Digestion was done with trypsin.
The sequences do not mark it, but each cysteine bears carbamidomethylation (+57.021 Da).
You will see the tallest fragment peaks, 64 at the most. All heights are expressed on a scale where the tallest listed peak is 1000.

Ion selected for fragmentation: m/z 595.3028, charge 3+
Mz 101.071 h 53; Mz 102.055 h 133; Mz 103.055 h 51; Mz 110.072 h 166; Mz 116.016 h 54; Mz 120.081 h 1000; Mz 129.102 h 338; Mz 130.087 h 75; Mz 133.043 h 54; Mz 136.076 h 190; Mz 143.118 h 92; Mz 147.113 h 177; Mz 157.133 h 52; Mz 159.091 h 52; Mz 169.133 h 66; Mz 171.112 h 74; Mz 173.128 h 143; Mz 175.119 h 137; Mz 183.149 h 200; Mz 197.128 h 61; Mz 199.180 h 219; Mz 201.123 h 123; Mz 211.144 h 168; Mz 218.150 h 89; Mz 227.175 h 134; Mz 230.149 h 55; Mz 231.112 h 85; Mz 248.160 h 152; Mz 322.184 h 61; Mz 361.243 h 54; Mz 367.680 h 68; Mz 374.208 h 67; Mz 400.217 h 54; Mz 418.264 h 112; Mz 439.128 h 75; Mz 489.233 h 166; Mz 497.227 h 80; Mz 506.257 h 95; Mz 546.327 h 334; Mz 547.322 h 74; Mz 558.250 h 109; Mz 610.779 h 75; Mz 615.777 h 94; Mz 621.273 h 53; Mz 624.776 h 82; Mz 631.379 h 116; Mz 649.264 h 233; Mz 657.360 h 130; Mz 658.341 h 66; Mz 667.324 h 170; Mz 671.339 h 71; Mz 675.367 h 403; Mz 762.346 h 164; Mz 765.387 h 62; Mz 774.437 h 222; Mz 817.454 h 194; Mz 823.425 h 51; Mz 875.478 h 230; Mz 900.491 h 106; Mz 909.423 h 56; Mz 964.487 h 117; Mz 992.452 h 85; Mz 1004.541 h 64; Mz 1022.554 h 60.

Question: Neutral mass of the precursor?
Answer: The neutral mass is 1782.887 Da, from (m/z − 1.00728) × 3.

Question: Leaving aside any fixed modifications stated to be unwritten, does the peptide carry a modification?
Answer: No, there is none to report.

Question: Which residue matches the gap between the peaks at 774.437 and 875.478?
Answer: The spacing comes out at 101.041. That corresponds to threonine (T), residue mass 101.048.

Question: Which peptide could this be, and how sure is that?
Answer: PLYDCIFTVEGAGLTK (99%)

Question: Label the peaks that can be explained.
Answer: 102.055 E immonium, 120.081 F immonium, 129.102 y(1)-H2O, 130.087 y(1)-NH3, 133.043 C(cam) immonium, 136.076 Y immonium, 143.118 int GL-CO, 147.113 y(1), 171.112 int GL, 183.149 a(2), 201.123 y(4)-NH3^2, 211.144 b(2), 230.149 y(2)-H2O, 248.160 y(2), 361.243 y(3), 374.208 b(3), 418.264 y(4), 439.128 int YDC, 489.233 b(4), 546.327 y(6), 621.273 a(5), 649.264 b(5), 657.360 y(7)-H2O, 658.341 y(7)-NH3, 675.367 y(7), 762.346 b(6), 774.437 y(8), 875.478 y(9), 909.423 b(7), 992.452 b(8)-H2O, 1004.541 y(10)-H2O, 1022.554 y(10)

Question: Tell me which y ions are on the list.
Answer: y1, y2, y3, y4, y6, y7, y8, y9 and y10.

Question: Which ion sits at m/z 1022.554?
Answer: m/z 1022.554 corresponds to y(10), i.e. the last 10 residues (FTVEGAGLTK), charge 1+.

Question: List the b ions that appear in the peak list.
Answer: b2, b3, b4, b5, b6 and b7.

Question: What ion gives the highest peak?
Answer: The ion F immonium gives the peak at m/z 120.081; it corresponds to the immonium ion of phenylalanine.